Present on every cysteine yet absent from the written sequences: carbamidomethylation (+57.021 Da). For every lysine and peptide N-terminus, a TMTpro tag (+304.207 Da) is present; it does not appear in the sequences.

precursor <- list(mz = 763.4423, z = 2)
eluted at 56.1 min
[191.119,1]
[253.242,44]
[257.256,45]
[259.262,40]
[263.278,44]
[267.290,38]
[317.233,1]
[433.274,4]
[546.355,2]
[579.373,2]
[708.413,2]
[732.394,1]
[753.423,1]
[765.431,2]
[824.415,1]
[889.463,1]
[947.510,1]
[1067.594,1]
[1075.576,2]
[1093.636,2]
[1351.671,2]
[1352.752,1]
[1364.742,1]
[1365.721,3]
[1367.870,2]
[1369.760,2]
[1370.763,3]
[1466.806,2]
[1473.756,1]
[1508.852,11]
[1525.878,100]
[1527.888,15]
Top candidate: QIGNTEQK
Certainty: 0.90
Other contenders: -
Modifications: only the fixed ones
Chemical formula: C53[13C]14H114N14[15N]4O21
Calculated monoisotopic mass: 1524.8757 Da
Cleavages seen: 5 of 7
Residues whose order the peaks leave open: G3-T5
Explained peaks:
* 433.274 = b1
* 546.355 = b2
* 579.373 = y2
* 708.413 = y3
* 947.510 = b6
* 1075.576 = b7
* 1093.636 = y7
* 1525.878 = precursor

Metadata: The sample originates from Cricetulus griseus. Recorded for this sample: run type: fraction series; strain: CHO-K1 GS; material: cells; extract: tryptic peptides, high pH reversed-phase fraction; fraction: fraction 3. Cleavage enzyme: trypsin. The mass spectrometer used for acquisition was timsTOF Pro.